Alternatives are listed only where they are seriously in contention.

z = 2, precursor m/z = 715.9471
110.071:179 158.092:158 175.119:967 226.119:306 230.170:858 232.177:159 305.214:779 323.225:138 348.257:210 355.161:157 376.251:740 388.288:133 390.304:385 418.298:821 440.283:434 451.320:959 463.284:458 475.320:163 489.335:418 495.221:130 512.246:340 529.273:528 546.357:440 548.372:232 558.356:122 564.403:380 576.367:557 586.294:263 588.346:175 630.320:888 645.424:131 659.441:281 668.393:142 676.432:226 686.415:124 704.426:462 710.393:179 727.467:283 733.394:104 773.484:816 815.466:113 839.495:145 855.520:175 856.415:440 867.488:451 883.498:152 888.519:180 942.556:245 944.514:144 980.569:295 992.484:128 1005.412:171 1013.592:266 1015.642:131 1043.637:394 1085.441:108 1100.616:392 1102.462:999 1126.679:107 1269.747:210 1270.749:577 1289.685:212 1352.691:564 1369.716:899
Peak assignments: 451.32 (y1+ +K[TMTpro]); 564.40 (y2+ +L); 727.47 (y3+ +Y); 855.52 (y4+ +Q); 942.56 (y5+ +S); 1013.59 (y6+ +A); 418.30 (b1+ +[TMTpro]-L); 489.34 (b2+ +A); 576.37 (b3+ +S); 704.43 (b4+ +Q); 867.49 (b5+ +Y); 980.57 (b6+ +L); 558.36 (b3-H2O+); 686.42 (b4-H2O+); 390.30 (a1+); 548.37 (a3+); 676.43 (a4+); 839.50 (a5+); 305.21 (tag ion)
Leading candidate: [TMTpro]-LASQYLK[TMTpro]
Assignment confidence: 99%
Other possibilities: none
Mods: a TMTpro tag on the N-terminus and a TMTpro tag on K7; Elemental formula: C54[13C]14H113N11[15N]4O17; Precursor mass error: +0.5 ppm; Explained intensity: 32%; Bond coverage: 6 of 6; Source protein: F-BAR and double SH3 domains protein 2 (Fchsd2, Q3USJ8); Precursor neutral mass: 1429.880 Da; Residues whose order the peaks leave open: none

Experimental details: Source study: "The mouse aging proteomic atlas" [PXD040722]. The analysed material came from Mus musculus. Experimental condition: strain: C57BL/6J; genotype: wild type; mixed in run: ages 6, 15, 24 and 30 months. Digestion of the proteins employed trypsin. The experiment used Orbitrap Fusion Lumos as its mass spectrometer.